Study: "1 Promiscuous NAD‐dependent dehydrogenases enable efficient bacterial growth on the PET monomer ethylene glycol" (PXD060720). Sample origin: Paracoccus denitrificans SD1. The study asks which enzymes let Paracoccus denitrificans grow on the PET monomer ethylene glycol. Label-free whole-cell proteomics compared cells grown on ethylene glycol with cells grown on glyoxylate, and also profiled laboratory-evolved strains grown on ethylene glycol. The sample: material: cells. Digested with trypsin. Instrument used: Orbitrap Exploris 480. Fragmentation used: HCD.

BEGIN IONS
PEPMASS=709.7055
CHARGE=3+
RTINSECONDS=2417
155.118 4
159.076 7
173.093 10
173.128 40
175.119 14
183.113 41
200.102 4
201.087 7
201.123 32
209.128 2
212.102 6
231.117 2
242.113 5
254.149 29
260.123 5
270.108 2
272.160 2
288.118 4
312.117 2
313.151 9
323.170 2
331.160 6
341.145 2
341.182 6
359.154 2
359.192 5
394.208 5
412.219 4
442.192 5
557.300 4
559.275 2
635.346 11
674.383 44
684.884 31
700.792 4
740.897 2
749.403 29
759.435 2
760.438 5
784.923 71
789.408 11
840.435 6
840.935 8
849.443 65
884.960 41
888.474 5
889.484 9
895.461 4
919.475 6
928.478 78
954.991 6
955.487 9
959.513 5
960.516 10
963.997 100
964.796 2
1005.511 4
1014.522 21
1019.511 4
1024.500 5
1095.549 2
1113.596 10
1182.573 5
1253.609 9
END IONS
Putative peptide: VTASAEAEVRPQVN[+0.9840]GIVTER
Estimated probability: 99%
Lower-ranked matches: -
Modifications: deamidation on N14; Formula: C89H151N27O33; Theoretical neutral mass: 2126.0968 Da; Intensity explained: 88%; Protein's organism: Paracoccus denitrificans; Neutral mass: 2126.095 Da; Residues whose order the peaks leave open: V1-T2, P11-Q12, G15-E19
Peak annotations: 963.997 y(18)²⁺, 928.478 y(17)²⁺, 784.923 y(14)²⁺, 849.443 y(15)²⁺, 674.383 y(6), 183.113 b(2)-H2O, 884.960 y(16)²⁺, 173.128 a(2), 201.123 b(2), 684.884 y(12)²⁺, 254.149 b(3)-H2O, 749.403 y(13)²⁺, 1014.522 b(10), 175.119 y(1), 635.346 y(11)²⁺, 789.408 y(7), 1113.596 y(10), 173.093 TA internal, 955.487 y(18)-NH3²⁺, 840.935 y(15)-NH3²⁺, 159.076 AS internal, 201.087 AE internal, 954.991 y(18)-H2O²⁺, 341.182 b(4)-H2O, 919.475 y(17)-H2O²⁺, 331.160 TASA internal, 840.435 y(15)-H2O²⁺, 242.113 TAS-H2O internal, 359.192 b(4), 888.474 y(8), 260.123 TAS internal, 288.118 SAE internal, 412.219 b(5)-H2O, 1005.511 y(19)-H2O²⁺, 557.300 y(10)²⁺, 559.275 b(6), 272.160 b(3), 740.897 y(13)-NH3²⁺, 359.154 ASAE internal, 270.108 SAE-H2O internal